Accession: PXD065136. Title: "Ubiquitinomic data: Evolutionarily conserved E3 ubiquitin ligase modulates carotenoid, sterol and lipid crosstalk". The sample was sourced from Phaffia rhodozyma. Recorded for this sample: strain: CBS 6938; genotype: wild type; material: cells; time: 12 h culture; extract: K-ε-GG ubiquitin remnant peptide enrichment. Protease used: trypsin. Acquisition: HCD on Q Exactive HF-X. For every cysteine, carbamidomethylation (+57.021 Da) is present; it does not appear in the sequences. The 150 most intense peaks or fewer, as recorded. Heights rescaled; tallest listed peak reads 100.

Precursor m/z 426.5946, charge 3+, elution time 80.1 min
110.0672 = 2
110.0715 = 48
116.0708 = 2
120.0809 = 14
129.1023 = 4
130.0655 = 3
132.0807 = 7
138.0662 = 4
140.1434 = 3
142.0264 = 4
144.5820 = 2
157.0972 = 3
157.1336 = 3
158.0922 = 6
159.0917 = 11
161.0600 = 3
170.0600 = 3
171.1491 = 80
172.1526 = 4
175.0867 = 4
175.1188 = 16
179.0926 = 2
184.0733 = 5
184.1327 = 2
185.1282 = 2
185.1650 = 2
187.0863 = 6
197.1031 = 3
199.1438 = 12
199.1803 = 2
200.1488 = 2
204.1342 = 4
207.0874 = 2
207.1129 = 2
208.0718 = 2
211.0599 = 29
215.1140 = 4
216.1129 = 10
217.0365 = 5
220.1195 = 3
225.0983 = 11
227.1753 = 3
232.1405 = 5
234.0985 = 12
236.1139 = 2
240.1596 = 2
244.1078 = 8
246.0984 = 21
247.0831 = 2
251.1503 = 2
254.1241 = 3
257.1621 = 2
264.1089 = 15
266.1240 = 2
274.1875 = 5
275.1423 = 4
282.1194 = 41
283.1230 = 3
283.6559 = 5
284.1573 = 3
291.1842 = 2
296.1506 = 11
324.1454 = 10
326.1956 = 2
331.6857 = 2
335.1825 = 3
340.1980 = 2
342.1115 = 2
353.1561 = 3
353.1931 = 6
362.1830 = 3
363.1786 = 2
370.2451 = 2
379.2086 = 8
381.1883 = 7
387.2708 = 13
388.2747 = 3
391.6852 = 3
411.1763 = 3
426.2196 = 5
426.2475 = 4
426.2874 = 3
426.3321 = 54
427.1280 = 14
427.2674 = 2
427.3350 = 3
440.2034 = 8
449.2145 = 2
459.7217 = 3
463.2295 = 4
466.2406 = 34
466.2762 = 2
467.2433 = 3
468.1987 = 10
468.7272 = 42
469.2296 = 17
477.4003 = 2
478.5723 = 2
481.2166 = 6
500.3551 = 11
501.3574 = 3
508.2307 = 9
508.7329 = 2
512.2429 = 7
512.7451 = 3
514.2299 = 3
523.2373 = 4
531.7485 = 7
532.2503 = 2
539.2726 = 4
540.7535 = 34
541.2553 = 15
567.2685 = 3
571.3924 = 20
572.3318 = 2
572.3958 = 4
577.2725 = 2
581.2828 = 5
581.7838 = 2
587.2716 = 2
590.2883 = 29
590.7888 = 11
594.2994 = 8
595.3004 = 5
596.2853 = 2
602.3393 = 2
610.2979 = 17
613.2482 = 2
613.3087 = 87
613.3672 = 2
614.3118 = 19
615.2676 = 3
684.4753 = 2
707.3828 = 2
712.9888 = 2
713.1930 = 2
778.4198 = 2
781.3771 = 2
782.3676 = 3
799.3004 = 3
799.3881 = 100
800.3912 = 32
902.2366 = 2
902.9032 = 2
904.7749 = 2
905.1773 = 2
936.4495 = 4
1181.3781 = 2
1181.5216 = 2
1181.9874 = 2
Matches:
- TNHQLLAILVR	strong, 90%
Mods: none
Formula: C57H100N18O15
Calculated mass: 1276.7616 Da
Bond coverage: 8 of 10
Taxon: Phaffia rhodozyma
Order taken from the database: T1-H3
Fragment annotation: imm. H (110.0715), y1-17 (158.0922), y1 (175.1188), y2-17 (257.1621), y2 (274.1875), b3 (353.1561), y3-17 (370.2451), y3 (387.2708), y3 isotope (388.2747), b4 (481.2166), y4 (500.3551), y4 isotope (501.3574), y5 (571.3924), y5 isotope (572.3958), b5-17 (577.2725), b5 (594.2994), b5 isotope (595.3004), y6 (684.4753), b6 (707.3828), b7 (778.4198)
Apparently also in the isolation window: VVGSHWFSFGR, 3+, precursor 426.88. Ions: b2 (199.1438), y2 (232.1405), y3 (379.2086), y4 (466.2406), y5 (613.3087), y6 (799.3881), y7 (936.4495)